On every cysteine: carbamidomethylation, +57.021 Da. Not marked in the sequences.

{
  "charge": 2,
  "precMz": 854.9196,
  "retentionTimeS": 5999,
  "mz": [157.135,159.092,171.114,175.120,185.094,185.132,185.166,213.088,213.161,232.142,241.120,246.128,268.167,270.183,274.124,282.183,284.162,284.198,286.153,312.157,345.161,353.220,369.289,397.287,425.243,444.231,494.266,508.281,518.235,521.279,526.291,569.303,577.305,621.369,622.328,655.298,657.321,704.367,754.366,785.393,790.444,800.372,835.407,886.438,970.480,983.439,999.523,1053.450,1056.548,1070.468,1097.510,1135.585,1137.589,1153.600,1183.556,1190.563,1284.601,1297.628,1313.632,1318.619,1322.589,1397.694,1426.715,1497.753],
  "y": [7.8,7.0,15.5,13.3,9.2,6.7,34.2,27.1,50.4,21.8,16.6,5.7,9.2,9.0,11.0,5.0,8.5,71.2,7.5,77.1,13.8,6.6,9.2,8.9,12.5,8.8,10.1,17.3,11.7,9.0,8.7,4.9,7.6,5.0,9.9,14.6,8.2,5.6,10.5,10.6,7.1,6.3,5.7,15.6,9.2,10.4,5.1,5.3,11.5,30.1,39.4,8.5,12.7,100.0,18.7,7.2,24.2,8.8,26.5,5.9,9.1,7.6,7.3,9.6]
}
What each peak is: 175.120 y1 +R; 232.142 y2 +G; 800.372 y8; 970.480 y10 +GL; 1190.563 y12 +GY; 1318.619 y14 +GA; 171.114 b2 +GL; 286.153 y3-NH3
Peptide call: GLGYGAGYGLGYGGYAGR (75%); else other (25%)
Neutral mass: 1707.825 Da

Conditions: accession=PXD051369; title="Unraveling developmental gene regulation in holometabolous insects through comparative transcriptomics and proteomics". The origin of the sample is Bombyx mori. The sample: material: whole animal; time: egg, freshly laid (white); stage: egg. Proteins were proteolysed with trypsin. Data were collected with HCD fragmentation on Orbitrap Exploris 480.